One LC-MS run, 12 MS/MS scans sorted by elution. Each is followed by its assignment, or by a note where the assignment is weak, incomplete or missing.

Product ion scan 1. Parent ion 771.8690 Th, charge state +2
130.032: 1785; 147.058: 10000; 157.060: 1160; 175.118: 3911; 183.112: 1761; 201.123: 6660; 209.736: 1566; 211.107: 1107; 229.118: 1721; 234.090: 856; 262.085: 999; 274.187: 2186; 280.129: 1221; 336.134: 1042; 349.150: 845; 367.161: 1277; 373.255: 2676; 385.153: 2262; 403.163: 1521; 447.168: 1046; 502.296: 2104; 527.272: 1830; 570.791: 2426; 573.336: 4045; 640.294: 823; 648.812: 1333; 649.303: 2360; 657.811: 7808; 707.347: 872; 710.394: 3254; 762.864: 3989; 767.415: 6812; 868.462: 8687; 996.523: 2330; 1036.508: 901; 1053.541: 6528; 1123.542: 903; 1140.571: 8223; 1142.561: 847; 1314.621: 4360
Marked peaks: 175.118: y1 +R | 274.187: y2 +V | 373.255: y3 +V | 502.296: y4 +E | 573.336: y5 +A | 710.394: y6 +H | 767.415: y7 +G | 868.462: y8 +T | 996.523: y9 +Q | 1053.541: y10 +G | 527.272: y10 2+ | 1140.571: y11 +S | 570.791: y11 2+ | 1314.621: y12 +C[+71.0371] | 657.811: y12 2+ | 707.347: y13 2+ +V | 229.118: b2 +EV | 403.163: b3 +C[+71.0371] | 1036.508: y10-NH3 | 1123.542: y11-NH3 | 648.812: y12-H2O 2+ | 649.303: y12-NH3 2+ | 211.107: b2-H2O | 385.153: b3-H2O | 201.123: a2 | 762.864: precursor-H2O 2+ | 234.090: internal C[+71.0371]S-CO | 262.085: internal C[+71.0371]S | 447.168: internal C[+71.0371]SGQ
Candidates, best first:
1. EVC[+71.0371]SGQTGHAEVVR, probable, 90%

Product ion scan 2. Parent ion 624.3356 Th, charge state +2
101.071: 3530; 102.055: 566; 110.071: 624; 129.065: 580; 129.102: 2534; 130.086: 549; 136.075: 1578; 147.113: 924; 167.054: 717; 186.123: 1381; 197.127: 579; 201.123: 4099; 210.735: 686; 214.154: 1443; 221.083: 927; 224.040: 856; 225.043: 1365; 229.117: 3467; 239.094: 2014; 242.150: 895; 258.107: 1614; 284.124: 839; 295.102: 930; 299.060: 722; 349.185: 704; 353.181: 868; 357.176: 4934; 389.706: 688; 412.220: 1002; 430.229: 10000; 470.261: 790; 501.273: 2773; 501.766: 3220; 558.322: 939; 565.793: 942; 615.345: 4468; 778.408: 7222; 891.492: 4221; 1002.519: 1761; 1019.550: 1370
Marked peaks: 147.113: y1 +K | 430.229: y4 +PGE | 558.322: y5 +K | 615.345: y6 +G | 778.408: y7 +Y | 389.706: y7 2+ | 891.492: y8 +L | 1019.550: y9 +Q | 229.117: b2 +VE | 357.176: b3 +Q | 470.261: b4 +L | 129.102: y1-H2O | 130.086: y1-NH3 | 412.220: y4-H2O | 1002.519: y9-NH3 | 501.273: y9-H2O 2+ | 501.766: y9-NH3 2+ | 565.793: y10-H2O 2+ | 201.123: a2 | 186.123: internal GK | 214.154: internal QL-CO | 242.150: internal QL | 258.107: internal EQ | 284.124: internal PGE | 349.185: internal YGK | 101.071: immonium Q | 102.055: immonium E | 136.075: immonium Y
Candidates, best first:
1. VEQLYGKPGEK, confident, 99%
Backbone bonds with an ion: 7 of 10

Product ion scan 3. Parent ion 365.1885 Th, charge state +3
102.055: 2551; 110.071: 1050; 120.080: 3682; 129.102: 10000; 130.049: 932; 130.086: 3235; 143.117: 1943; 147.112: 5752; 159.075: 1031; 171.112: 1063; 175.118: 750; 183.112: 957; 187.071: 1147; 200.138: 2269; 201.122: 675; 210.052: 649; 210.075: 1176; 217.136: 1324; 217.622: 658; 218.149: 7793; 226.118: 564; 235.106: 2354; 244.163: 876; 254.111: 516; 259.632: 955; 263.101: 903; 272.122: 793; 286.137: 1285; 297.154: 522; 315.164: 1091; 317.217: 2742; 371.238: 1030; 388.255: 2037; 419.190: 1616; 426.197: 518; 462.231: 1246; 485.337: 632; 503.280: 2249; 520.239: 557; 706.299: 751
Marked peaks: 147.112: y1 +K | 218.149: y2 +A | 317.217: y3 +V | 388.255: y4 +A | 503.280: y5 +D | 200.138: b2 +AK | 315.164: b3 +D | 462.231: b4 +F | 706.299: b6 +ED | 129.102: y1-H2O | 130.086: y1-NH3 | 201.122: y2-NH3 | 183.112: b2-NH3 | 297.154: b3-H2O | 143.117: internal AV-CO | 159.075: internal DA-CO | 171.112: internal AV | 187.071: internal DA | 235.106: internal DF-CO | 263.101: internal DF | 286.137: internal DAV | 520.239: internal KDFE | 102.055: immonium E | 120.080: immonium F
Candidates, best first:
1. AKDFEDAVAK, confident, 99%
Backbone bonds with an ion: 8 of 9

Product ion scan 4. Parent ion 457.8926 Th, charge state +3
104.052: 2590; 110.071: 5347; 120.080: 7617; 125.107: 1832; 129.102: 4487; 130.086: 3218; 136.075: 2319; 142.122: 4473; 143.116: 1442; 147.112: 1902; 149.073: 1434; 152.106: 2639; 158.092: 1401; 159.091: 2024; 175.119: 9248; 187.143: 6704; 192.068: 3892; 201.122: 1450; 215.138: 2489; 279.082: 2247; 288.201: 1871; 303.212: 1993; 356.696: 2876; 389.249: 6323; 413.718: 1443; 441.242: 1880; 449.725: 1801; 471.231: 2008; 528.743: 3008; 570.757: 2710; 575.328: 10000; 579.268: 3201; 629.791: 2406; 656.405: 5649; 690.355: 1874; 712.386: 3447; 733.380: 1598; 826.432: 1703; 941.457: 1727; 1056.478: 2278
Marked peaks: 175.119: y1 +R | 288.201: y2 +L | 389.249: y3 +T | 575.328: y4 +W | 712.386: y5 +H | 356.696: y5 2+ | 826.432: y6 +N | 413.718: y6 2+ | 941.457: y7 +D | 471.231: y7 2+ | 1056.478: y8 +D | 528.743: y8 2+ | 579.268: y9 2+ +T | 629.791: y10 2+ +T | 215.138: b2 +LT | 158.092: y1-NH3 | 570.757: y9-NH3 2+ | 187.143: a2 | 110.071: immonium H | 159.091: immonium W
Candidates, best first:
1. LTTDDNHWTLR, confident, 99%
Backbone bonds with an ion: 10 of 10

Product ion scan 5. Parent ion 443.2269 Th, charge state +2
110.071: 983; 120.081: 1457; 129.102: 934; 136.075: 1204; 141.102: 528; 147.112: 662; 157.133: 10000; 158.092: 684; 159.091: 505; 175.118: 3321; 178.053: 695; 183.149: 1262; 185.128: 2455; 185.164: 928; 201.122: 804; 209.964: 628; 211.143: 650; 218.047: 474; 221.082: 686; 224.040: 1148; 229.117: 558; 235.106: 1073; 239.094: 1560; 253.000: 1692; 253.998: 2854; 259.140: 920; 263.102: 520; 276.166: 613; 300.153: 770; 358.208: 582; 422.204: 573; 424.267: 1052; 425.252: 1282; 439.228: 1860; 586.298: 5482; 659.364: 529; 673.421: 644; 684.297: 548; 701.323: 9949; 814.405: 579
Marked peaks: 175.118: y1 +R | 276.166: y2 +T | 439.228: y3 +Y | 586.298: y4 +F | 701.323: y5 +D | 814.405: y6 +L | 185.128: b2 +AL | 300.153: b3 +D | 158.092: y1-NH3 | 259.140: y2-NH3 | 422.204: y3-NH3 | 684.297: y5-NH3 | 157.133: a2 | 201.122: internal LD-CO | 229.117: internal LD | 235.106: internal DF-CO | 263.102: internal DF | 120.081: immonium F | 136.075: immonium Y
Candidates, best first:
1. ALDFYTR, confident, 99%
Backbone bonds with an ion: 6 of 6

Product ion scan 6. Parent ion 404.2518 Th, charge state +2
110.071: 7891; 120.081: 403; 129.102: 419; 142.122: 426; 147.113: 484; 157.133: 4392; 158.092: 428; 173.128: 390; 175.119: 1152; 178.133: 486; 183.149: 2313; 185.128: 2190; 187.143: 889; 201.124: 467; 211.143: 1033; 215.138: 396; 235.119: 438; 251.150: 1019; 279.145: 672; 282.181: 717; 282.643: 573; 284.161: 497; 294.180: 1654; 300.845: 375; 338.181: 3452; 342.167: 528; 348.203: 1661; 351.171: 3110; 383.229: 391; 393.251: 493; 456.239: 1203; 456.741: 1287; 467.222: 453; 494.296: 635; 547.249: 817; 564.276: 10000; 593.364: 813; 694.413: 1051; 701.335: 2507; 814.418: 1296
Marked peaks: 147.113: y1 +K | 294.180: y2 +F | 393.251: y3 +V | 494.296: y4 +T | 593.364: y5 +V | 694.413: y6 +T | 215.138: b2 +IT | 129.102: y1-H2O | 187.143: a2 | 120.081: immonium F
Candidates, best first:
1. ITVTVFK, probable, 90%
Backbone bonds with an ion: 6 of 6
Another precursor seems to contribute: LALPLHPEYR, 3+, precursor 403.56. Ions: 175.119: y1 | 185.128: b2 | 338.181: y2 | 467.222: y3 | 564.276: y4 | 701.335: y5 | 814.418: y6

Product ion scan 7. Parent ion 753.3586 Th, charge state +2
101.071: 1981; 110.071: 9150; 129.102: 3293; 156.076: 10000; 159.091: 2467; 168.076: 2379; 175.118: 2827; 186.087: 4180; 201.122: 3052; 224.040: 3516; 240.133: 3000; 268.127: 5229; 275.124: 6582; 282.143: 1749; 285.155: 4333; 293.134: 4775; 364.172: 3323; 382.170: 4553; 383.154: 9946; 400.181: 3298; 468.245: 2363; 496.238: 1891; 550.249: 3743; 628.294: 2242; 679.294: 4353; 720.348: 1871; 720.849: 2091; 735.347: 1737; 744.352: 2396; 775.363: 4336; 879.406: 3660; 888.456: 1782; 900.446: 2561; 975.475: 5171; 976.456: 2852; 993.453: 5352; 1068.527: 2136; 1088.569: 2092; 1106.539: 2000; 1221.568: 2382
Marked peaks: 156.076: y1 +H | 293.134: y2 +H | 364.172: y3 +A | 550.249: y4 +W | 679.294: y5 +E | 879.406: y7 +SI | 993.453: y8 +N | 1106.539: y9 +I | 1221.568: y10 +D | 186.087: b2 +QG | 285.155: b3 +V | 400.181: b4 +D | 275.124: y2-H2O | 168.076: b2-H2O | 268.127: b3-NH3 | 382.170: b4-H2O | 383.154: b4-NH3 | 496.238: b5-NH3 | 101.071: a1 | 744.352: precursor-H2O 2+ | 201.122: internal SI | 110.071: immonium H | 159.091: immonium W
Candidates, best first:
1. QGVDINSIEWAHH, confident, 99%
Backbone bonds with an ion: 10 of 12
Another precursor seems to contribute: TGTGTLSIFGHQMR, 2+, precursor 753.38. Ions: 175.118: y1 | 628.294: y5 | 775.363: y6 | 975.475: y8 | 1088.569: y9

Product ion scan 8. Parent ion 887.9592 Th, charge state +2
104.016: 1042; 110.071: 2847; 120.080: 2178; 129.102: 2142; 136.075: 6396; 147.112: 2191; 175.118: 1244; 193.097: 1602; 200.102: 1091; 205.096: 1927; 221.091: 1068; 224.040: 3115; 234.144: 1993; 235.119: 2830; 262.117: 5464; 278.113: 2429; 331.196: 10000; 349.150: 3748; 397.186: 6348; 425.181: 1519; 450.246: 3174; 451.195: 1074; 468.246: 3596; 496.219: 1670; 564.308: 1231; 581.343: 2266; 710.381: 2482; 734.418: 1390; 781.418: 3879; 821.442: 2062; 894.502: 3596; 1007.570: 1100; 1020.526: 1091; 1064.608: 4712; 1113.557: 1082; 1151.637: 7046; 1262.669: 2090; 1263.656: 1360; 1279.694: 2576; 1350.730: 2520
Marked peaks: 147.112: y1 +K | 234.144: y2 +S | 331.196: y3 +P | 581.343: y5 +IH | 710.381: y6 +E | 781.418: y7 +A | 894.502: y8 +L | 1064.608: y10 +GL | 1151.637: y11 +S | 1279.694: y12 +Q | 1350.730: y13 +A | 205.096: b2 +FG | 262.117: b3 +G | 425.181: b4 +Y | 496.219: b5 +A | 129.102: y1-H2O | 450.246: y4-H2O | 564.308: y5-NH3 | 1262.669: y12-NH3 | 397.186: a4 | 193.097: internal GY-CO | 200.102: internal AQ | 221.091: internal GY | 235.119: internal HP | 278.113: internal GGY | 349.150: internal GGYA | 110.071: immonium H | 120.080: immonium F | 136.075: immonium Y
Candidates, best first:
1. FGGYAQSGLLAEIHPSK, likely, 65%
2. FGGYAQSGLLAELHPSK, unlikely, 30%
These differ only by I and L, which have the same mass.

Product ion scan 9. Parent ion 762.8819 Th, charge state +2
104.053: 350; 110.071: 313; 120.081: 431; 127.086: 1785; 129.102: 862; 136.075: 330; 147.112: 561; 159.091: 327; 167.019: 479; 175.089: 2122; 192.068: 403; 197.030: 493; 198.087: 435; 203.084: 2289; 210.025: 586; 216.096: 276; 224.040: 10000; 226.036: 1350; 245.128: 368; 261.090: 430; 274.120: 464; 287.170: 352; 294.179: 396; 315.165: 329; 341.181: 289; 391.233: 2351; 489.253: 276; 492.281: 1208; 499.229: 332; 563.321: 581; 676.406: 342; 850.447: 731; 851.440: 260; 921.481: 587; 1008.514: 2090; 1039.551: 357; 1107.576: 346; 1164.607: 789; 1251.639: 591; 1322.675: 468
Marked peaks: 147.112: y1 +K | 294.179: y2 +F | 391.233: y3 +P | 492.281: y4 +T | 563.321: y5 +A | 676.406: y6 +L | 850.447: y7 +C[+71.0371] | 921.481: y8 +A | 1008.514: y9 +S | 1107.576: y10 +V | 1164.607: y11 +G | 1251.639: y12 +S | 1322.675: y13 +A | 203.084: b2 +AM | 274.120: b3 +A | 129.102: y1-H2O | 499.229: b6-H2O | 175.089: a2 | 198.087: internal ASG-H2O | 216.096: internal ASG | 245.128: internal PF | 315.165: internal ASGV | 104.053: immonium M | 120.081: immonium F
Candidates, best first:
1. AMASGVSAC[+71.0371]LATPFK, probable, 90%

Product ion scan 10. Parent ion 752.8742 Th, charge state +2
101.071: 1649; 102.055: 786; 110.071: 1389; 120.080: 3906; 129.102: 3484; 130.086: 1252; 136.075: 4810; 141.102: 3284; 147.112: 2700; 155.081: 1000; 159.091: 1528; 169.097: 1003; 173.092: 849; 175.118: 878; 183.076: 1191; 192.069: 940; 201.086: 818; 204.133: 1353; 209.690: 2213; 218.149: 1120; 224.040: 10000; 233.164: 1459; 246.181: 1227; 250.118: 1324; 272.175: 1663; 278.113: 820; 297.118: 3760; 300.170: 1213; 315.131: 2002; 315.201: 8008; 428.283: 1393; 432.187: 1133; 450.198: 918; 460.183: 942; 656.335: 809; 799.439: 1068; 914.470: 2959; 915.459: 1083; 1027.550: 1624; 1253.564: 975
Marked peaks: 147.112: y1 +K | 218.149: y2 +A | 315.201: y3 +P | 428.283: y4 +L | 799.439: y7 +GQW | 914.470: y8 +D | 1027.550: y9 +I | 201.086: b2 +EA | 315.131: b3 +N | 129.102: y1-H2O | 130.086: y1-NH3 | 183.076: b2-H2O | 297.118: b3-H2O | 460.183: b4-H2O | 102.055: a1 | 173.092: a2 | 141.102: internal PA-CO | 169.097: internal PA | 250.118: internal NY-CO | 272.175: internal WL-CO | 278.113: internal NY | 300.170: internal WL | 101.071: immonium Q | 136.075: immonium Y | 159.091: immonium W
Candidates, best first:
1. EANYIDGQWLPAK, confident, 99%
Backbone bonds with an ion: 9 of 12

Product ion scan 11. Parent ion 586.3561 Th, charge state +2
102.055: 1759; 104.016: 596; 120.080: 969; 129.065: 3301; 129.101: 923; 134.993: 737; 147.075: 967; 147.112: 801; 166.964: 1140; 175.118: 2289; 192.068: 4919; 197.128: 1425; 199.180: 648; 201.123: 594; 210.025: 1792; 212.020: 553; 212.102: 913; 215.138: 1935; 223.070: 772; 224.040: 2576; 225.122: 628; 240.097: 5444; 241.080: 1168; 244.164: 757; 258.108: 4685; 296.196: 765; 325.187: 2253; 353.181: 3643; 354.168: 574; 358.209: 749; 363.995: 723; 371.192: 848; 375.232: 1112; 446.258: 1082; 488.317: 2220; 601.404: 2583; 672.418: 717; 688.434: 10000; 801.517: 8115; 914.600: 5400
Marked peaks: 175.118: y1 +R | 375.232: y3 +SL | 488.317: y4 +L | 601.404: y5 +L | 688.434: y6 +S | 801.517: y7 +L | 914.600: y8 +I | 258.108: b2 +EQ | 371.192: b3 +I | 358.209: y3-NH3 | 240.097: b2-H2O | 241.080: b2-NH3 | 353.181: b3-H2O | 354.168: b3-NH3 | 102.055: a1 | 201.123: internal LS
Candidates, best first:
1. EQILSLLSLR, confident, 99%
Backbone bonds with an ion: 7 of 9

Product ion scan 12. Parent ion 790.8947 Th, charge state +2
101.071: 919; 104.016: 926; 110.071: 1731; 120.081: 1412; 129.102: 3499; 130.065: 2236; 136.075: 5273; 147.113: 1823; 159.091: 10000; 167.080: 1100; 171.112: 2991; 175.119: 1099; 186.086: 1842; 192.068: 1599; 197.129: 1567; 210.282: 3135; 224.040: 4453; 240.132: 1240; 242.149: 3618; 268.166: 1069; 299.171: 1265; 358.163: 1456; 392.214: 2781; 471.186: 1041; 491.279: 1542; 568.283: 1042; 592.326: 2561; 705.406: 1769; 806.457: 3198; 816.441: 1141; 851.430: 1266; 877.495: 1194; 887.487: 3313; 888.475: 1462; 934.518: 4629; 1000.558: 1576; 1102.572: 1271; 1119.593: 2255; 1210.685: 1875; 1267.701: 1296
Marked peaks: 147.113: y1 +K | 851.430: y7 | 129.102: y1-H2O | 471.186: b4-NH3 | 101.071: a1 | 120.081: immonium F | 159.091: immonium W
Candidates, best first:
1. QMLDELGQVSFWK, possible, 60%

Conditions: enzyme=trypsin. What were the spectra measured on? Q Exactive HF.